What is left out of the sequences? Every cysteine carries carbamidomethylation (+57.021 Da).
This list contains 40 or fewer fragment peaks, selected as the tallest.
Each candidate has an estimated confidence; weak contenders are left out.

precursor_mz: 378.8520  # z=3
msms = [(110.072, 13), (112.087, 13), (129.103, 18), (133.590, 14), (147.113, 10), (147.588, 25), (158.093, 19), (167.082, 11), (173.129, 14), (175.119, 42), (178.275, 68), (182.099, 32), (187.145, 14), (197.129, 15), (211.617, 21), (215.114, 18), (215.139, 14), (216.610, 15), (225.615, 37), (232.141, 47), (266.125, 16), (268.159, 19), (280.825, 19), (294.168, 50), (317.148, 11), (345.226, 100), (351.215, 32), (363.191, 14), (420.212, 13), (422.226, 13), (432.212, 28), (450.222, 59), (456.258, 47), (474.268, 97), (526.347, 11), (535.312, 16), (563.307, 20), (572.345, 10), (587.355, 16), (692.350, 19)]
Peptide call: RHS[Phospho]SLELGR (confidence 80%); alternatively RHSS[Phospho]LELGR (confidence 20%)
Localization is not certain.
What each peak is for the first candidate: 175.119 -> y1 +R | 232.141 -> y2 +G | 345.226 -> y3 +L | 474.268 -> y4 +E | 587.355 -> y5 +L | 294.168 -> b2 +RH | 147.588 -> b2²⁺ | 158.093 -> y1-NH3 | 215.114 -> y2-NH3 | 456.258 -> y4-H2O | 363.191 -> b3-H3PO4 | 182.099 -> b3-H3PO4²⁺ | 450.222 -> b4-H3PO4 | 225.615 -> b4-H3PO4²⁺ | 563.307 -> b5-H3PO4 | 692.350 -> b6-H3PO4 | 110.072 -> immonium H | 112.087 -> immonium R-NH3

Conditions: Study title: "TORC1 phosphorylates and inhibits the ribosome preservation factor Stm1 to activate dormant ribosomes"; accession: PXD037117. The study covers Saccharomyces cerevisiae and Homo sapiens. Sample details: extract: phosphopeptides (Fe(III)-IMAC enrichment). The instrument was Orbitrap Fusion Lumos.